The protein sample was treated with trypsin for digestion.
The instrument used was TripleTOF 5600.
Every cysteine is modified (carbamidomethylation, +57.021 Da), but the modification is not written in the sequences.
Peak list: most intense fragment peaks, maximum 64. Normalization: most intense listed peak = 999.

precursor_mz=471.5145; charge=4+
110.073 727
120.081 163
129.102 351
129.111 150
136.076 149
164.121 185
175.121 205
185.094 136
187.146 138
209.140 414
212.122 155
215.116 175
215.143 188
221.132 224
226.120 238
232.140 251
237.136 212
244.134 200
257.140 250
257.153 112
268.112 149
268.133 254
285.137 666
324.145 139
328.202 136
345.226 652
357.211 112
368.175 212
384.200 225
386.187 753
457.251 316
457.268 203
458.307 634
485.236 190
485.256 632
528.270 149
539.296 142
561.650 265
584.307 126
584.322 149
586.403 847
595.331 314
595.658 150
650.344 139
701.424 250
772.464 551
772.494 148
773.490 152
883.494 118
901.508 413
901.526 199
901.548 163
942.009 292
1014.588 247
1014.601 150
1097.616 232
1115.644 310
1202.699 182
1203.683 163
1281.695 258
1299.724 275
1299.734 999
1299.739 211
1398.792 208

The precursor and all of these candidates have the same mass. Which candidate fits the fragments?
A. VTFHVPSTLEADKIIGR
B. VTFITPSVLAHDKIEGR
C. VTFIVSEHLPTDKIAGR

Answer A: VTFHVPSTLEADKIIGR. In terms of matched b and y ions, the counts are 16 for A, 5 for B and 5 for C.

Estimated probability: 99%
Peaks accounted for: {"175.121": "y1", "232.140": "y2", "345.226": "y3", "458.307": "y4", "586.403": "y5", "701.424": "y6", "772.464": "y7", "901.508": "y8", "1014.588": "y9", "1115.644": "y10", "1299.724": "y12", "1398.792": "y13", "561.650": "y15 3+", "595.331": "y16 3+", "485.256": "b4", "584.322": "b5", "215.116": "y2-NH3", "328.202": "y3-NH3", "883.494": "y8-H2O", "1097.616": "y10-H2O", "1281.695": "y12-H2O", "185.094": "int. PS", "209.140": "int. HV-CO", "237.136": "int. HV", "257.140": "int. FH-CO", "285.137": "int. FH", "357.211": "int. DKI", "384.200": "int. FHV", "110.073": "Imm-H", "120.081": "Imm-F"}